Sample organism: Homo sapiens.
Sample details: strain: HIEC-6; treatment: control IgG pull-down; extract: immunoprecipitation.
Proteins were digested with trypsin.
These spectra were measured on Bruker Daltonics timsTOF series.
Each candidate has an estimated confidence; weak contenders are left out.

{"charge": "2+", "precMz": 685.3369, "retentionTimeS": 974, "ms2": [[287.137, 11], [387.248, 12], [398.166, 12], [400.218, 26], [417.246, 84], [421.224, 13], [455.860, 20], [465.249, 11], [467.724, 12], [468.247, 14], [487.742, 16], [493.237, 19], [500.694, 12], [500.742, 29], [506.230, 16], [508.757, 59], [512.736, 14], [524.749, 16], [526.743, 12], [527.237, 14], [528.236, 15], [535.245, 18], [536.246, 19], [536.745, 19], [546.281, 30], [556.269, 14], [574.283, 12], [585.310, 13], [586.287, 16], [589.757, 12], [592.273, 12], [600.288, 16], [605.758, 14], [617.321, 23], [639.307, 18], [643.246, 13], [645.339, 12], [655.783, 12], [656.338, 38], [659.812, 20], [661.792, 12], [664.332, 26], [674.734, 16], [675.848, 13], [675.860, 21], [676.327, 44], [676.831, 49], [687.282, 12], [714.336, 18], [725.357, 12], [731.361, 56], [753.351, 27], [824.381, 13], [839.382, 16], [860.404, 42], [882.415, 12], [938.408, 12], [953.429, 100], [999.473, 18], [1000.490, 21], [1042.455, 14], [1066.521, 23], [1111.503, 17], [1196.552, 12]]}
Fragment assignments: {"417.246": "y3", "546.281": "y4", "617.321": "y5", "731.361": "y6", "860.404": "y7", "508.757": "y8²⁺", "639.307": "b5", "753.351": "b6", "824.381": "b7", "953.429": "b8", "1066.521": "b9", "287.137": "y2-NH3", "400.218": "y3-NH3", "600.288": "y5-NH3", "714.336": "y6-NH3", "999.473": "y8-NH3", "493.237": "b4-NH3", "524.749": "b9-H2O²⁺", "725.357": "a6", "676.327": "precursor-H2O²⁺", "676.831": "precursor-NH3²⁺"}
Top candidate: [-17.0265]-QLERENAELER
Posterior probability: 99%
Not ruled out: none
Modifications: cyclisation to pyroglutamate on the N-terminus | Molecular formula: C56H92N18O22 | Mass error: -3.0 ppm | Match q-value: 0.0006 | Order not shown by the fragments: Q1-E3, E10-R11